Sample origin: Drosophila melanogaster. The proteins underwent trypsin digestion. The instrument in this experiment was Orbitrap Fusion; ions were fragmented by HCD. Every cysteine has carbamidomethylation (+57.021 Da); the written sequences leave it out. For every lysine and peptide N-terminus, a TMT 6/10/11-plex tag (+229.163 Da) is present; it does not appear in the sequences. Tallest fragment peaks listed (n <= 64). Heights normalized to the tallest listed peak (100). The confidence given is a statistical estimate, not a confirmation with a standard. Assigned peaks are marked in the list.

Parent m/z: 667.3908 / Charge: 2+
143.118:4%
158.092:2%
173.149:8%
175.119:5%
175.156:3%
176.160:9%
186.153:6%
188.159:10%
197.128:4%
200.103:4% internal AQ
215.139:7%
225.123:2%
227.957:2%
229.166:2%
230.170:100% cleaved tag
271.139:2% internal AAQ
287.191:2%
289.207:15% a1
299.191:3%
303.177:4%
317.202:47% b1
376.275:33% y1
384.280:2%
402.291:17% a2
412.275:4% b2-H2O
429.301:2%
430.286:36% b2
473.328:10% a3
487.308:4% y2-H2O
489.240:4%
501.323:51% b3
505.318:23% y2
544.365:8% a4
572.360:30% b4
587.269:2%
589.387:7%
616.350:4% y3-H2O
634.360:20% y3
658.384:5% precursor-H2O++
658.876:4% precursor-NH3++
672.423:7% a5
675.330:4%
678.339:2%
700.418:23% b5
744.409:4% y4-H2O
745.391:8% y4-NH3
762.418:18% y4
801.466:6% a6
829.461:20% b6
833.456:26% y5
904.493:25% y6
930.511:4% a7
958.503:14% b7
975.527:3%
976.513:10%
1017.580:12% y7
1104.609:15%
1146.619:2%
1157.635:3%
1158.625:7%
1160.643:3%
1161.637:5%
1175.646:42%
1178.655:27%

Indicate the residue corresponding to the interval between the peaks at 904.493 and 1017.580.
The separation is 113.087, consistent with leucine or isoleucine (L/I) at residue mass 113.084.

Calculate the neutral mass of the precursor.
M = (m/z − 1.00728) × 2 = 1332.767 Da.

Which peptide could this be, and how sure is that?
1. SLAAQEEK (99%)